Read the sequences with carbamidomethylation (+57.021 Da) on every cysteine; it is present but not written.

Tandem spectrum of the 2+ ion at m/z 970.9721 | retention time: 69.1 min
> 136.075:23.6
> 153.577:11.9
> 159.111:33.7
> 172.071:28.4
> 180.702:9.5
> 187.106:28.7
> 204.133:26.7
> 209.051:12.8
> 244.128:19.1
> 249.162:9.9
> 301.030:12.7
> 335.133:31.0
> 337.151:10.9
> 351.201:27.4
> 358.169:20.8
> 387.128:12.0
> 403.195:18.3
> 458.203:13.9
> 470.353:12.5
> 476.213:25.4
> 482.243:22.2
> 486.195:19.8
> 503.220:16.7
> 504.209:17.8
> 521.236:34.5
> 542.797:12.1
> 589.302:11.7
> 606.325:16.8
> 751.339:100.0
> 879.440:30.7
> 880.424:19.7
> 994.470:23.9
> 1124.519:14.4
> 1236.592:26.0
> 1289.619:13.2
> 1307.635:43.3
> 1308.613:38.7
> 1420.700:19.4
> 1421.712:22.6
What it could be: {"SVGNYIALEDKPGDMFGK": 0.99}
Chemical formula: C86H133N21O28S
Monoisotopic mass: 1939.9350 Da
Source protein: Tyrosine--tRNA ligase (tyrS, A0A0K2GCB0)
Protein positions: 234-251
Taxon: Nitrospira moscoviensis
Neutral mass: 1939.930 Da
Residues whose order the peaks leave open: S1-V2, L8-E9, P12-D14, G17-K18
Assigned peaks:
136.075,Imm-Y
159.111,a2+
172.071,int(GN)
187.106,b2+
204.133,y2+
244.128,b3+
335.133,int(GNY)
351.201,y3+
358.169,b4+
482.243,y4+
503.220,b5-H2O+
504.209,b5-NH3+
521.236,b5+
751.339,y7+
879.440,y8+
994.470,y9+
1236.592,y11+
1289.619,y12-H2O+
1307.635,y12+
1420.700,y13+
1421.712,y13+ isotope

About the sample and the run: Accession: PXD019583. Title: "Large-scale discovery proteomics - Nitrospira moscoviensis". The sample under study is from Nitrospira moscoviensis. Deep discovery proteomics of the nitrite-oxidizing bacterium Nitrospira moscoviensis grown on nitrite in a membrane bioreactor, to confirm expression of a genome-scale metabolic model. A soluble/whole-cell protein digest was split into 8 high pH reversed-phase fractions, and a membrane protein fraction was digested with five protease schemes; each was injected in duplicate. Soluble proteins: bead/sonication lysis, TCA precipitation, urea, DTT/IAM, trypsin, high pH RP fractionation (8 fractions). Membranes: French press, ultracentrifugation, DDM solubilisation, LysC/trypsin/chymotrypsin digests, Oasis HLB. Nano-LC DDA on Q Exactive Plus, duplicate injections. Sample conditions: run type: fraction series; strain: M-1; genome: NZ_CP011801.1; material: cells; medium: NOB mineral salts medium with nitrite; setting: membrane bioreactor, steady state; extract: soluble protein fraction, high pH reversed-phase fractionated; fraction: high pH fraction 4. The peptides come from proteins digested with trypsin.